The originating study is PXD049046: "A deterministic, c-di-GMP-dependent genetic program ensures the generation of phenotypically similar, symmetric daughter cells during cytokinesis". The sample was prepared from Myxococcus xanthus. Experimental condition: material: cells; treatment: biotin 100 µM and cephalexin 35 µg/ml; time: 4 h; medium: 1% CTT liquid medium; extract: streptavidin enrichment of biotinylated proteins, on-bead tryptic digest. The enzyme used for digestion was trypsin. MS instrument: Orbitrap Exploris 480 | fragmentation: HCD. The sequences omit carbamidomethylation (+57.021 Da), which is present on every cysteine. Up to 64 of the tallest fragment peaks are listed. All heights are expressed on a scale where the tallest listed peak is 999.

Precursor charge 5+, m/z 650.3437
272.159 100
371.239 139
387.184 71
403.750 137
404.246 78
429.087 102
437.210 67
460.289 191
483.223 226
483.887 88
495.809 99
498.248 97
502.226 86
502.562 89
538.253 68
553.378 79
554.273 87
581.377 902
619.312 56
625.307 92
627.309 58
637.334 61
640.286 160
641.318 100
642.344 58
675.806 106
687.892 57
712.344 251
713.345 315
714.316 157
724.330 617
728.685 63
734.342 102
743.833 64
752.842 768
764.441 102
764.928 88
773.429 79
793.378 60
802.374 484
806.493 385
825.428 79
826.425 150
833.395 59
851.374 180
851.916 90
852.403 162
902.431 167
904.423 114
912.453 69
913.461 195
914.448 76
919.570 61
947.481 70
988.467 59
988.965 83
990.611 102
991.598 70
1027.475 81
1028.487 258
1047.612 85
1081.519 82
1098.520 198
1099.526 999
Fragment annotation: 371.24 b3, 403.75 b7++, 460.29 b8++, 483.22 y13+++, 495.81 b9++, 498.25 y4, 502.23 y14+++, 502.56 y14+++ 13C, 538.25 y9-H2O++, 553.38 a5, 581.38 b5, 640.29 y11++, 675.81 y12++, 714.32 y6, 724.33 y13++, 743.83 y14-H2O++, 752.84 y14++, 764.44 b15-H2O++, 764.93 b15-NH3++, 773.43 b15++, 793.38 y15-H2O++, 802.37 y15++, 806.49 b7, 851.37 y7, 851.92 y16++, 902.43 y17++, 919.57 b8, 988.47 y19++, 988.97 y19++ 13C, 990.61 b9
Likeliest peptide: RLTPLPQLAGPQTATVVGPAGEEIHTDEHGR
Est. probability: 99%
PTMs: none
Chemical formula: C140H227N43O46
Theoretical neutral mass: 3246.6745 Da
Error: +2.3 ppm
Share of listed intensity explained: 57%
Bonds covered: 16 of 30
Apparently also in the isolation window: TVADSLSATFMR [z=2] - 272.16 b3, 387.18 b4, 554.27 y4, 712.34 y6, 825.43 y7, 1098.52 y10